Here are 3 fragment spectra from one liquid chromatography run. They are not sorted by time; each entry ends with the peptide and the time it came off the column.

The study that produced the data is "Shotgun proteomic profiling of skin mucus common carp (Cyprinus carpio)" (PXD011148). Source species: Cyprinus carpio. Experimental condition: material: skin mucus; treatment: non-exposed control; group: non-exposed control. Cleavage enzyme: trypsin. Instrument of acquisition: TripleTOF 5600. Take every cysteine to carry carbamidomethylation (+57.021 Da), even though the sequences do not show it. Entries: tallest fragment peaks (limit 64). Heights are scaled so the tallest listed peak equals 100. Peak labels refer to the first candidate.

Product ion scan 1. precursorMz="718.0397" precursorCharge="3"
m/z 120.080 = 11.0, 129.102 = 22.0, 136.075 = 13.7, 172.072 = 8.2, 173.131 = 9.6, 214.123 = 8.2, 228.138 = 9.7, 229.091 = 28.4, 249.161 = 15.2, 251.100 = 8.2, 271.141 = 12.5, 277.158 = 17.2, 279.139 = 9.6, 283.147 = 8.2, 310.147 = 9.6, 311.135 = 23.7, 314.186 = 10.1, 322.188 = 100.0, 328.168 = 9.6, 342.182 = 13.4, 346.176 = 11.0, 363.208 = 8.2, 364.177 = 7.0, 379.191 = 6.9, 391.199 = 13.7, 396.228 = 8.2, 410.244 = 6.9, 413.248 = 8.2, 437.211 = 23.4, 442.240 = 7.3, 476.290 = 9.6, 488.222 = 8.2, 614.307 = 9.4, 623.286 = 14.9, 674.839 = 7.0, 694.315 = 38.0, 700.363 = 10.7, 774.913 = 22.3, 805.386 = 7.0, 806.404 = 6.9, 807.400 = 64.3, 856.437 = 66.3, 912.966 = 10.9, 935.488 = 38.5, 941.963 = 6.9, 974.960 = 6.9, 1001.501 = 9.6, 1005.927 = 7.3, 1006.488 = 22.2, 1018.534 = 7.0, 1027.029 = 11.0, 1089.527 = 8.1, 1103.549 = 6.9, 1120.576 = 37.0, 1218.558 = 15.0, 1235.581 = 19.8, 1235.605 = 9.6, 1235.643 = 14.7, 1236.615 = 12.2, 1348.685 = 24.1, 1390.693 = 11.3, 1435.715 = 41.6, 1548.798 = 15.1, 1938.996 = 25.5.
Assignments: 322.188 -> y(2) +FR | 437.211 -> y(3) +D | 623.286 -> y(5) +AD | 694.315 -> y(6) +A | 807.400 -> y(7) +L | 935.488 -> y(8) +K | 1120.576 -> y(10) +NA | 1235.605 -> y(11) +D | 1348.685 -> y(12) +I | 674.839 -> y(12)^2 | 1435.715 -> y(13) +S | 1548.798 -> y(14) +L | 774.913 -> y(14)^2 | 856.437 -> y(15)^2 +Y | 912.966 -> y(16)^2 +I | 1938.996 -> y(18) +GG | 1027.029 -> y(19)^2 +N | 271.141 -> b(3) +VNG | 328.168 -> b(4) +G | 1103.549 -> y(10)-NH3 | 1218.558 -> y(11)-NH3 | 310.147 -> b(4)-H2O | 311.135 -> b(4)-NH3 | 700.363 -> b(7)-NH3 | 172.072 -> int(NG) | 229.091 -> int(NGG) | 391.199 -> int(GGIY) | 120.080 -> F immonium | 136.075 -> Y immonium | 1236.615 -> y(11) iso1
Possible identities:
  VNGGIYLSIDNAKLAADDFR 0.99
Eluted at 68.4 min

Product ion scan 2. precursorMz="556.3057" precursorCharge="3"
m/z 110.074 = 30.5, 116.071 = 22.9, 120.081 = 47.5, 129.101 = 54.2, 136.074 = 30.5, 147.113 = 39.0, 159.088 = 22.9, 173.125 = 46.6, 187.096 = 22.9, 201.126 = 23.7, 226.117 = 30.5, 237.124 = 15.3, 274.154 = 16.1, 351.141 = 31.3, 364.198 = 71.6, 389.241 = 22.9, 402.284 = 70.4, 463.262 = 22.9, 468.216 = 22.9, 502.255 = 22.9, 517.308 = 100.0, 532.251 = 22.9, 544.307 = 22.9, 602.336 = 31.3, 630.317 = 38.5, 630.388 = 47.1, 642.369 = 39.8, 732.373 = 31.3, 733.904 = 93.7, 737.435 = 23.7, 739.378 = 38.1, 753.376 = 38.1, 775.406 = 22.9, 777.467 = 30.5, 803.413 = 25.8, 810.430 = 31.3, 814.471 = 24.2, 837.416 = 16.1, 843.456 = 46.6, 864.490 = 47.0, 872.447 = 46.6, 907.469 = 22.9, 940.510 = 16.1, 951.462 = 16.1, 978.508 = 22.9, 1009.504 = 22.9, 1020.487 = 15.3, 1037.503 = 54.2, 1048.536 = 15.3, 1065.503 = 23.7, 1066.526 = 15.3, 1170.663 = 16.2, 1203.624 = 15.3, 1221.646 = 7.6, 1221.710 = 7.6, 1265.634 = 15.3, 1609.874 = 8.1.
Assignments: 402.284 -> y(3) +KVR | 517.308 -> y(4) +D | 630.388 -> y(5) +I | 777.467 -> y(6) +F | 389.241 -> y(6)^2 | 864.490 -> y(7) +S | 733.904 -> y(12)^2 | 201.126 -> b(2) +SL | 732.373 -> b(6) | 803.413 -> b(7) +A | 1037.503 -> b(9) +SF | 1265.634 -> b(11) +ID | 872.447 -> b(8)-H2O | 1020.487 -> b(9)-NH3 | 120.081 -> F immonium
Possible identities:
  SLNNRFASFIDKVR 0.99
Eluted at 50.0 min

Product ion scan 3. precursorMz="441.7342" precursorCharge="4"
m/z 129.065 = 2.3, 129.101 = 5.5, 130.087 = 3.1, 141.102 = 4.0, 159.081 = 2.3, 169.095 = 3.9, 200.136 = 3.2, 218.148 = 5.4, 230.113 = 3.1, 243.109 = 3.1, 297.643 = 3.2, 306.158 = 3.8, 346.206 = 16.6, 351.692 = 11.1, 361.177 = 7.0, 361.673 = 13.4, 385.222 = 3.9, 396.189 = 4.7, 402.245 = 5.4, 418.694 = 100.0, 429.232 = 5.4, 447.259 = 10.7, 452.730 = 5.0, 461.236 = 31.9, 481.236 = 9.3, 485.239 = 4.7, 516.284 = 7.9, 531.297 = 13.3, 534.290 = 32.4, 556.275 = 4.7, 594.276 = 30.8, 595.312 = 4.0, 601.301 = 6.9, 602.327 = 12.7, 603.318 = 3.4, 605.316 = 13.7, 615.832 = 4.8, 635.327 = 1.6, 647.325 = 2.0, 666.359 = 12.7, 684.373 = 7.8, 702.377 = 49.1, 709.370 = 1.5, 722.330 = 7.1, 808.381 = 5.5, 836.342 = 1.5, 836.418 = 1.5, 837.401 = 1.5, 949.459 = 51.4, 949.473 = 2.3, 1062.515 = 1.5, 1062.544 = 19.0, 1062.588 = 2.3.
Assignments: 218.148 -> y(2) +AK | 346.206 -> y(4) +GA | 447.259 -> y(5) +T | 534.290 -> y(6) +S | 605.316 -> y(7) +A | 702.377 -> y(8) +P | 351.692 -> y(8)^2 | 531.297 -> y(16)^3 | 594.276 -> b(6) | 297.643 -> b(6)^2 | 722.330 -> b(7) +Q | 361.673 -> b(7)^2 | 418.694 -> b(8)^2 +N | 949.459 -> b(9) +I | 1062.544 -> b(10) +I | 615.832 -> b(12)^2 +PA | 129.101 -> y(1)-H2O | 130.087 -> y(1)-NH3 | 516.284 -> y(6)-H2O | 684.373 -> y(8)-H2O | 709.370 -> y(15)-H2O^2 | 129.065 -> int(GA) | 141.102 -> int(PA-CO) | 169.095 -> int(PA) | 230.113 -> int(TGA) | 243.109 -> int(QN) | 485.239 -> int(PASTGA)
Possible identities:
  DGRGAHQNIIPASTGAAK 0.99
Eluted at 14.2 min